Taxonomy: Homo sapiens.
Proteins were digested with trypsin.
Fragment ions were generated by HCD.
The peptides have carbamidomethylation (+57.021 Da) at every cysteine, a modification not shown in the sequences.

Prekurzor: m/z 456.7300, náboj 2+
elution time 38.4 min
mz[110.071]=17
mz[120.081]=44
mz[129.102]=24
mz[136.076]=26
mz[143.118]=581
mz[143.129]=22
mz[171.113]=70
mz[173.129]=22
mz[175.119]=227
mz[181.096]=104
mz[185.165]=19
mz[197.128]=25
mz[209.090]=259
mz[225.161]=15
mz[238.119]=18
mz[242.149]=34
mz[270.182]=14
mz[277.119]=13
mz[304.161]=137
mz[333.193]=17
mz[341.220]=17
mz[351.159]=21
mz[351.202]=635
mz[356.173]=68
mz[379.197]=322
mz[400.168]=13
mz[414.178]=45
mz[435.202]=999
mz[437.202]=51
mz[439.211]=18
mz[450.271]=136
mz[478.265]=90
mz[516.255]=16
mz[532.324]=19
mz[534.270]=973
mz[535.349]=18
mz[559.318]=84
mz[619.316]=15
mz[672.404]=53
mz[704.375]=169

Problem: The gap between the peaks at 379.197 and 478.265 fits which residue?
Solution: The gap equals 99.068 and corresponds to valine (V), which has a residue mass of 99.068.

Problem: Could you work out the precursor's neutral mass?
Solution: A neutral mass of 911.445 Da follows from (m/z − 1.00728) × 2.

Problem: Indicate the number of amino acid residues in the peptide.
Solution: Number of residues: 8.

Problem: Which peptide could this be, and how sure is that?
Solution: (pyro)-QPGLVMER
Confidence in the match: 90%

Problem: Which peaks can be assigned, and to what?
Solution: 143.118 -> int GL-CO; 171.113 -> int GL; 175.119 -> y1; 181.096 -> a2; 209.090 -> b2; 238.119 -> a3; 270.182 -> int GLV; 304.161 -> y2; 351.202 -> a4; 379.197 -> b4; 435.202 -> y3; 450.271 -> a5; 478.265 -> b5; 516.255 -> y4-H2O; 534.270 -> y4; 704.375 -> y6

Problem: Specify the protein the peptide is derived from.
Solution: LLGL scribble cell polarity complex component 2 (LLGL2, Q6P1M3), residues 971 to 978.

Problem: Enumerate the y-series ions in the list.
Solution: y1, y2, y3, y4 and y6.

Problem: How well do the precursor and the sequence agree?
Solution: Referenced to the computed m/z of 456.7340, the error is -8.8 ppm.